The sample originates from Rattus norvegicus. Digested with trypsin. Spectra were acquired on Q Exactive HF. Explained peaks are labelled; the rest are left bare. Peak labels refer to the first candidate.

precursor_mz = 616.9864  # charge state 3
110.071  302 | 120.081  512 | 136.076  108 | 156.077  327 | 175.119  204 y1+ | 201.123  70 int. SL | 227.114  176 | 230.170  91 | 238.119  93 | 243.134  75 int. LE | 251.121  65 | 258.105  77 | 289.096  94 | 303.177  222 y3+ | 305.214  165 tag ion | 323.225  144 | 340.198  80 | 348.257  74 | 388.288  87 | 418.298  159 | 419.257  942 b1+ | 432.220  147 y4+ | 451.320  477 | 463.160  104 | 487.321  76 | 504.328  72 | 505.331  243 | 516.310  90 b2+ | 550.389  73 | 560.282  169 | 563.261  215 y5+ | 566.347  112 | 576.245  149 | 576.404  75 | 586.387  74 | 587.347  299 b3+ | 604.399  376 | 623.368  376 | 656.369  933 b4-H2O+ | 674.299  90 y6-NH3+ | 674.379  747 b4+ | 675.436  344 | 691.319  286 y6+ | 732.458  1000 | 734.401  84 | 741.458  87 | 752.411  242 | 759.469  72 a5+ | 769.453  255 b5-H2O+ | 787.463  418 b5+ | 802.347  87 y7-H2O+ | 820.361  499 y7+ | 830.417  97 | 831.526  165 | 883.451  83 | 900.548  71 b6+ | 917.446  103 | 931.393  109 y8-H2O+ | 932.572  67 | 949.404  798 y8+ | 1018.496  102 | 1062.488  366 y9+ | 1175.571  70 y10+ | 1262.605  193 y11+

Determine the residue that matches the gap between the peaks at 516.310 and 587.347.
Gap 71.037: alanine (A), residue mass 71.037.

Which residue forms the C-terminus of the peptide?
Arginine, written R.

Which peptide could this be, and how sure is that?
1. [TMTpro]-NPASLLEEQMEGAR (prob. 99%)

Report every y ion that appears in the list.
y1, y3, y4, y5, y6, y7, y8, y9, y10 and y11.